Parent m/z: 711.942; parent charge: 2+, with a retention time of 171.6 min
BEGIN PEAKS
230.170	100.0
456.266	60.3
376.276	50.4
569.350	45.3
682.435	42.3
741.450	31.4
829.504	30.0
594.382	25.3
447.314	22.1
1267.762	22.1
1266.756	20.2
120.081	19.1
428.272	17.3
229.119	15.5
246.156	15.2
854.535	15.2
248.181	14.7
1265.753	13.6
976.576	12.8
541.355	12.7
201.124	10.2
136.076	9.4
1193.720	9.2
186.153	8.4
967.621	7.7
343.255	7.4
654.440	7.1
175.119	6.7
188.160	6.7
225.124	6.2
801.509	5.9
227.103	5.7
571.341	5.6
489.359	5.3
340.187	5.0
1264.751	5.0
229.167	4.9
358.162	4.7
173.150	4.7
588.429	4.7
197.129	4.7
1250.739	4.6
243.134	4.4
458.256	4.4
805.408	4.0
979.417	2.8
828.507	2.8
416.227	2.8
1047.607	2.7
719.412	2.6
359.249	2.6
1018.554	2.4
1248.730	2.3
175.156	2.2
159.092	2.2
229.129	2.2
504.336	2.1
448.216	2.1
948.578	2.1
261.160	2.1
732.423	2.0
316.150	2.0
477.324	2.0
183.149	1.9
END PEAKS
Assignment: [TMT6plex]-PELLFFAK[TMT6plex]
Assignment confidence: secure, 99%
Formula: C65[13C]8H113N11[15N]2O15; Calculated mass: 1421.8688 Da; Explained intensity: 67%; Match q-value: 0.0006; From protein: Albumin (ALB, P02768); Protein positions: 176-183; Organism: Homo sapiens; Peptide ends: one end was not made by the enzyme; Stretches of unproven order: P1-E2
Marked peaks: 120.081 = imm(F), 225.124 = int EL-H2O, 230.170 = cleaved tag, 243.134 = int EL, 261.160 = int LF, 359.249 = y1-NH3, 376.276 = y1, 428.272 = a2, 447.314 = y2, 456.266 = b2, 541.355 = a3, 569.350 = b3, 594.382 = y3, 654.440 = a4, 682.435 = b4, 741.450 = y4, 801.509 = a5, 829.504 = b5, 854.535 = y5, 948.578 = a6, 967.621 = y6, 976.576 = b6, 1047.607 = b7

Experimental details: The origin of the sample is Homo sapiens. Recorded for this sample: material: lung tissue; clinical group: never-smoker lung adenocarcinoma without EGFR or ALK alteration; extract: tryptic peptides, high-pH reversed-phase fraction, global proteome; fraction: 2. For digestion, trypsin was used. Spectra from Q Exactive, fragmentation method HCD.